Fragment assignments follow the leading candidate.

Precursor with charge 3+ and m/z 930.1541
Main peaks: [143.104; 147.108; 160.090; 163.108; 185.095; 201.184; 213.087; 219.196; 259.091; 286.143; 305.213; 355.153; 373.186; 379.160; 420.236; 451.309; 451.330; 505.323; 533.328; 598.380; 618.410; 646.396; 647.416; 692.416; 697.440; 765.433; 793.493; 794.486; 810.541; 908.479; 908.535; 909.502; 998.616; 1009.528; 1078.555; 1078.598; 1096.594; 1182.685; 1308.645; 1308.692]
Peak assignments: 420.236 (b1), 451.309 (y1), 505.323 (a2), 533.328 (b2), 598.380 (y2), 618.410 (a3), 646.396 (b3), 697.440 (y3), 793.493 (y4-NH3), 810.541 (y4), 908.479 (b5), 998.616 (y6), 1009.528 (b6), 1078.555 (b7-H2O), 1096.594 (b7), 1182.685 (y8), 1308.645 (b9)
Match: [iTRAQ8plex]-DILFDTSPDPSNPSTSLVFK[iTRAQ8plex] - 90%
PTMs: an iTRAQ 8-plex tag on the N-terminus and an iTRAQ 8-plex tag on K20
Chemical formula: C112[13C]14H198N28[15N]2O40
Calculated monoisotopic mass: 2787.4792 Da
Precursor mass error: -13.9 ppm
Intensity explained: 54%
Bond coverage: 13 of 19
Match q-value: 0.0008
Measured neutral mass: 2787.440 Da
Stretches of unproven order: F4-D5, P8-D9, P10-N12, P13-S14, T15-S16

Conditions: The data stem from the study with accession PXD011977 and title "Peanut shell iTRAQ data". The analysed material came from Arachis hypogaea. Digestion: trypsin. The instrument in this experiment was TripleTOF 5600.